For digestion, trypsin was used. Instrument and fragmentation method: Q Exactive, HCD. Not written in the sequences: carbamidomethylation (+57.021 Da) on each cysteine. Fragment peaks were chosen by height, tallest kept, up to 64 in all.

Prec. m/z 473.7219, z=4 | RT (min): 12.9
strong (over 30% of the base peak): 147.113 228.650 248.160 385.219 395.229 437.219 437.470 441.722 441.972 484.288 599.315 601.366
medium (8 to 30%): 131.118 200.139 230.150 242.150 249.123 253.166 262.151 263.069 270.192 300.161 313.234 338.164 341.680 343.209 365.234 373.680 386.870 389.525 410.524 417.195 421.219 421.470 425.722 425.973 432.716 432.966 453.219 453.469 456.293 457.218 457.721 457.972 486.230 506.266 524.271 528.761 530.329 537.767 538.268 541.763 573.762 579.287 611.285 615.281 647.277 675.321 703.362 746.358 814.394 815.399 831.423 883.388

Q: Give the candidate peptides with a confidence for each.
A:
1. IRDVDM(+15.99)AKEM(+15.99)MEYTK | 0.90
2. IRDVDM(+15.99)AKEMM(+15.99)EYTK | 0.10

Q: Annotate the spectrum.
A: {"147.113": "y1", "248.160": "y2", "573.762": "y9++", "647.277": "y10++", "270.192": "b2", "385.219": "b3", "484.288": "b4", "599.315": "b5", "300.161": "b5++", "746.358": "b6", "373.680": "b6++", "537.767": "b9++", "611.285": "b10++", "230.150": "y2-H2O", "883.388": "y7-CH4SO", "541.763": "y9-CH4SO++", "615.281": "y10-CH4SO++", "253.166": "b2-NH3", "528.761": "b9-H2O++", "456.293": "a4", "457.721": "parent-CH4SO++++", "486.230": "int(RDVD)", "457.972": "parent-CH4SO++++ M+1", "538.268": "b9++ M+1"}

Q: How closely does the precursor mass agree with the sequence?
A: Expected m/z 473.7204; deviation +3.1 ppm.

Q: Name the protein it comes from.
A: Flagellin (fla, L7VMT1, Thermoclostridium stercorarium), residues 373 to 387.

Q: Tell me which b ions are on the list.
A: b2, b3, b4, b5, b6, b9 and b10.